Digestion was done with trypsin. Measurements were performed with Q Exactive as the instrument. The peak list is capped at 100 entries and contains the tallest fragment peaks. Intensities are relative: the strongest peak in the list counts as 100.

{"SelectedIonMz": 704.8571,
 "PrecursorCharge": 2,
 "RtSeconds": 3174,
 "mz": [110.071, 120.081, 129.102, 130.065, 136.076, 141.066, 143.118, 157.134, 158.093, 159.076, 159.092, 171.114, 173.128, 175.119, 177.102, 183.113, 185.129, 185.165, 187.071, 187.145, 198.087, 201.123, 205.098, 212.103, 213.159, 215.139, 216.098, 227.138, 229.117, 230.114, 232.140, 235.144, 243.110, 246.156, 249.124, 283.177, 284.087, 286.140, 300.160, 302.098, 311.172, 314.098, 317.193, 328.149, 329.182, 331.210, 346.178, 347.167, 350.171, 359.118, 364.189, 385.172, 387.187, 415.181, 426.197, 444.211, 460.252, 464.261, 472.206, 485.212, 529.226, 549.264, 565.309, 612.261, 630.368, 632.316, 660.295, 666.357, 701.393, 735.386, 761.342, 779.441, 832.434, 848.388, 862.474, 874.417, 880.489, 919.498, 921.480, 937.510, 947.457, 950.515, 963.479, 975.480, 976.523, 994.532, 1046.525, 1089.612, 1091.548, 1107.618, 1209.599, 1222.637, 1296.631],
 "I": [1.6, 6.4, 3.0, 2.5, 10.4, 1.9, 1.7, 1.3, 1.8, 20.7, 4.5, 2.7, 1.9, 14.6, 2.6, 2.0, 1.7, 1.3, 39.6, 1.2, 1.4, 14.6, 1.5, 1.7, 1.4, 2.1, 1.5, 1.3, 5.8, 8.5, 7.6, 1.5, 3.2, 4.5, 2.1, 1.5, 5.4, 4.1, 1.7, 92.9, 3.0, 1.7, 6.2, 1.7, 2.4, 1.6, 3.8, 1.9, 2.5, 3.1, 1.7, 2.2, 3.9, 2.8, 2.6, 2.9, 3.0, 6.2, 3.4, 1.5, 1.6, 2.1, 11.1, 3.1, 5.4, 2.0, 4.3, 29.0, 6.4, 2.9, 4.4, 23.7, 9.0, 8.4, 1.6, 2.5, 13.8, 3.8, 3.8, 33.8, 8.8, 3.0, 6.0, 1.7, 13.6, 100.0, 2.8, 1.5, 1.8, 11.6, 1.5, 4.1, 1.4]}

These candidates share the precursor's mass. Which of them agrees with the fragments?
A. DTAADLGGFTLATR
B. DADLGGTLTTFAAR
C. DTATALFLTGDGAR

Choice B, DADLGGTLTTFAAR. b and y ions matched: 2 for A, 17 for B and 2 for C.

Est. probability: 0.99
Fragment assignments:
- imm(F), 120.081
- LG-CO internal, 143.118
- y1-NH3, 158.093
- a2, 159.076
- LG internal, 171.114
- y1, 175.119
- b2, 187.071
- TL-CO internal, 187.145
- GGT-H2O internal, 198.087
- DL-CO internal, 201.123
- TL internal, 215.139
- GGT internal, 216.098
- DL internal, 229.117
- y2, 246.156
- TF internal, 249.124
- b3-H2O, 284.087
- DLG internal, 286.140
- b3, 302.098
- y3, 317.193
- LGGT internal, 329.182
- TTF internal, 350.171
- a4, 387.187
- b4, 415.181
- a5, 444.211
- y9-H2O(2+), 460.252
- y4, 464.261
- b5, 472.206
- b6, 529.226
- y5, 565.309
- b7-H2O, 612.261
- y6, 666.357
- y7, 779.441
- y8-H2O, 862.474
- y8, 880.489
- y9-H2O, 919.498
- y9, 937.510
- y10-H2O, 976.523
- y10, 994.532
- y11-H2O, 1089.612
- y11, 1107.618
- y12, 1222.637